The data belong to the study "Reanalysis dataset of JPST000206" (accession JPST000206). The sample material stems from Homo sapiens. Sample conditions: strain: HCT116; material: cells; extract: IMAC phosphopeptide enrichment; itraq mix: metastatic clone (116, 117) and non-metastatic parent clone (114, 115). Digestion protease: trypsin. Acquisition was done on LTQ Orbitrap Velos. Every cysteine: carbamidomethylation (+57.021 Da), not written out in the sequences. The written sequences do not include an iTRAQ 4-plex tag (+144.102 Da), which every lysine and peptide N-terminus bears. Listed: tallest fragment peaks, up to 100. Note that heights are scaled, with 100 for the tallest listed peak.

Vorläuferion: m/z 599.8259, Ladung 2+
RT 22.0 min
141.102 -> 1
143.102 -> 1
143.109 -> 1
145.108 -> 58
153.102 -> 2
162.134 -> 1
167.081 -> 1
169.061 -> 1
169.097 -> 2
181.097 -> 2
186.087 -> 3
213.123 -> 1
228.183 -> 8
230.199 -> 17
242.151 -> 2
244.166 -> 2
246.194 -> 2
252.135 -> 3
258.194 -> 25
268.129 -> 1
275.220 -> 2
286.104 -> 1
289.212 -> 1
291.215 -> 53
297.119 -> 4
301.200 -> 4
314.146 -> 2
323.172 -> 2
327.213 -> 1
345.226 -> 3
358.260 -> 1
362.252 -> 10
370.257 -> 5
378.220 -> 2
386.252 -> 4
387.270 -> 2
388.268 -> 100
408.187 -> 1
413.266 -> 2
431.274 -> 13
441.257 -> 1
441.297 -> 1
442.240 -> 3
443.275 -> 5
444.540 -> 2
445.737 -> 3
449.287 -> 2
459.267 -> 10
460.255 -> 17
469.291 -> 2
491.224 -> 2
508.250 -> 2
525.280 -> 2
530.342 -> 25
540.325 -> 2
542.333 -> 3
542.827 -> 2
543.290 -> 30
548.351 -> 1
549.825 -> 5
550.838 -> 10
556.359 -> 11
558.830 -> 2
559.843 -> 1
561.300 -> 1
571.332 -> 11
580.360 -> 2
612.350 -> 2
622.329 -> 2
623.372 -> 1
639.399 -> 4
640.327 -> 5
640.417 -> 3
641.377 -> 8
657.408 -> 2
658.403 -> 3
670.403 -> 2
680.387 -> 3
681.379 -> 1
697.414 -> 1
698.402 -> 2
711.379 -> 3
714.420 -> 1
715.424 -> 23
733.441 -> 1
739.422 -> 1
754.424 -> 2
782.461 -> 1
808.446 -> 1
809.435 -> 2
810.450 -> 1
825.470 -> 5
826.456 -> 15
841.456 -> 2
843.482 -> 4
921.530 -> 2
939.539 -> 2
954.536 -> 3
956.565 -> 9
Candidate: LQGQVS(ph)AK
Confidence: 99%
Could also be: -
Formula: C43[13C]6H88N13[15N]2O17P | Backbone bonds with an ion: 7 of 7 | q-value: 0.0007 | From protein: Kinesin-like protein KIF20A (KIF20A, O95235) | Protein positions: 820-827 | Organism: Homo sapiens | Precursor neutral mass: 1197.637 Da | Order taken from the database: none
Ions assigned:
- y1, 291.215
- y2, 362.252
- b1, 258.194
- b2, 386.252
- b3, 443.275
- b4, 571.332
- b5, 670.403
- y2-17, 345.226
- y3-98, 431.274
- y4-98, 530.342
- y5-98, 658.403
- y6-98, 715.424
- y7-98, 843.482
- b6-98, 739.422
- a1, 230.199
- a2, 358.260
- precursor-98^2, 550.838
- internal QGQ, 314.146
- whole tag, 145.108